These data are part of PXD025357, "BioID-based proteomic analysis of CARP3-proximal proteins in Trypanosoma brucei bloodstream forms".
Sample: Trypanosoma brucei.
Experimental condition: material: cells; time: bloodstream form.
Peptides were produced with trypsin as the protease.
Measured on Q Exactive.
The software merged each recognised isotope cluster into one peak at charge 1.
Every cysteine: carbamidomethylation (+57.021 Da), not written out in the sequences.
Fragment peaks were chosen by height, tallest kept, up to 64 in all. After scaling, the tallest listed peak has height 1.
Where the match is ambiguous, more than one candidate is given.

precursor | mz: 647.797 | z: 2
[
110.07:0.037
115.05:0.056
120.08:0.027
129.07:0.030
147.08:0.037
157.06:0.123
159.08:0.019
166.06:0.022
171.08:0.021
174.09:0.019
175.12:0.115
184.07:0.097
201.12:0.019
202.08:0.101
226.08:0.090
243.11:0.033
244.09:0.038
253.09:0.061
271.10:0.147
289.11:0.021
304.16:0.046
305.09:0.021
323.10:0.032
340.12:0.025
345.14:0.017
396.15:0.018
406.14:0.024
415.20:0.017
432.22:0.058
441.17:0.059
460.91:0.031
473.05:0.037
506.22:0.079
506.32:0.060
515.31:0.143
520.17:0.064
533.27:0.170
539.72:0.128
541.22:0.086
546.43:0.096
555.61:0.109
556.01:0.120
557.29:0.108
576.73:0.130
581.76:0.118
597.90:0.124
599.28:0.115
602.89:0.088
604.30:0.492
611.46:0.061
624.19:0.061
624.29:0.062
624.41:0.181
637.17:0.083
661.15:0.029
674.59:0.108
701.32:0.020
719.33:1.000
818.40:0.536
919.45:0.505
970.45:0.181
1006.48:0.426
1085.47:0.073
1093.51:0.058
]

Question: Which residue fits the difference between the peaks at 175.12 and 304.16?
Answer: The distance between the peaks is 129.04, which fits the residue mass of glutamate (E), 129.04.

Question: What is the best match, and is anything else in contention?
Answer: GGSSSTVDATQER (confident, 99%)

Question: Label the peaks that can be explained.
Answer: y1 +R at 175.12; y2 +E at 304.16; y3 +Q at 432.22; y4 +T at 533.27; y5 +A at 604.30; y6 +D at 719.33; y7 +V at 818.40; y8 +T at 919.45; y9 +S at 1006.48; y10 +S at 1093.51; b2 +GG at 115.05; b3 +S at 202.08; b4 +S at 289.11; y3-NH3 at 415.20; y6-H2O at 701.32; b3-H2O at 184.07; b4-H2O at 271.10; a3 at 174.09; int(TV) at 201.12

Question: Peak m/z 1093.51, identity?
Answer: At m/z 1093.51: y10, corresponding to the last 10 residues (SSTVDATQER), charge 1+.

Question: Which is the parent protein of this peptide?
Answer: C2 NT-type domain-containing protein (Tb08.10J17.430, Q581A4), residues 287 to 299.

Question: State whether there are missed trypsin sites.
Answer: There are none.

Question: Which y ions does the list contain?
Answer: y1, y2, y3, y4, y5, y6, y7, y8, y9 and y10.